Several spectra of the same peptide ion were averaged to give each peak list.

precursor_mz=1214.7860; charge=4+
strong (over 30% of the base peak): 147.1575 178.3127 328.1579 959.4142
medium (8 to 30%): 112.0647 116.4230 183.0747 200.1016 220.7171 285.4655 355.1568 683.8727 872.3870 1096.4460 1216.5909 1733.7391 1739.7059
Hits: {"AQQLGITPEQM(ox)IGEMSQEHQTDFAGFNISYDNYHSTHSEENR": 0.30, "AQQLGITPEQMIGEM(ox)SQEHQTDFAGFNISYDNYHSTHSEENR": 0.30}
The fragments leave the site open.
Ion assignments (first sequence):
mz,ion
183.0747,b(2)-17
200.1016,b(2)
328.1579,b(3)
355.1568,internal-PEQ
872.3870,y(7)
959.4142,y(8)
1096.4460,y(9)
1733.7391,b(31)-17^2

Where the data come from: Sampled organism(s): Escherichia coli. Fragmentation method: HCD.